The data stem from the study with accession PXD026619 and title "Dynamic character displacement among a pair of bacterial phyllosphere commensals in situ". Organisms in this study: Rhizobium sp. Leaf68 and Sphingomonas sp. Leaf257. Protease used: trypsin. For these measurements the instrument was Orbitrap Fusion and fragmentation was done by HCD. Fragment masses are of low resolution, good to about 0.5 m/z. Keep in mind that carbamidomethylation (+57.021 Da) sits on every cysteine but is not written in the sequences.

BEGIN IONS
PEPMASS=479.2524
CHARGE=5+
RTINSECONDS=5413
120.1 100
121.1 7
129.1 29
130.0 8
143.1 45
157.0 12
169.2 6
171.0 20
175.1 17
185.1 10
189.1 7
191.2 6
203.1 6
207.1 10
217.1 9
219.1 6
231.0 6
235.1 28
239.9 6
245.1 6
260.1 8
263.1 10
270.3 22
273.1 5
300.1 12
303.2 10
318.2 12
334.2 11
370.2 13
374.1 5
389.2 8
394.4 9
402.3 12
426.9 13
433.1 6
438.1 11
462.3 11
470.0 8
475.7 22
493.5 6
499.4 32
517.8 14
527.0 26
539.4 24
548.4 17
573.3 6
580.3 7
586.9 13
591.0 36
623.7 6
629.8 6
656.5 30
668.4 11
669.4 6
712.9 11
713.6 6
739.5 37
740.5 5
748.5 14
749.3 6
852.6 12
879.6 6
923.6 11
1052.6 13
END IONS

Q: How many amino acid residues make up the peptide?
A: A total of 21 residues.

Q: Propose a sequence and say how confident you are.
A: AVFSTEDFALMKEAIAEHVKR (0.99)

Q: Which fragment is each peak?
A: y1 = 175.1, y2 = 303.2, y3 = 402.3, y4 = 539.4, y4(2+) = 270.3, y5 = 668.4, y6 = 739.5, y6(2+) = 370.2, y7 = 852.6, y7(2+) = 426.9, y8 = 923.6, y8(2+) = 462.3, y9 = 1052.6, y9(2+) = 527.0, y10(2+) = 591.0, y10(3+) = 394.4, y11(2+) = 656.5, y11(3+) = 438.1, y12(2+) = 712.9, y13(2+) = 748.5, y13(3+) = 499.4, y14(3+) = 548.4, y15(2+) = 879.6, y15(3+) = 586.9, b2 = 171.0, b3 = 318.2, y1-H2O = 157.0, b3-H2O = 300.1, a2 = 143.1, immonium F = 120.1, y5 isotope = 669.4, y6 isotope = 740.5

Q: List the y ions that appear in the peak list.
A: y1, y2, y3, y4, y5, y6, y7, y8, y9, y10, y11, y12, y13, y14 and y15.

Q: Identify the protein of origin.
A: Uncharacterized protein (N4G62_07655, A0ABU5LQ84, Sphingomonas sanguinis), residues 10 to 30.

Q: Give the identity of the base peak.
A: m/z 120.1 is assigned as immonium F, that is, the immonium ion of phenylalanine.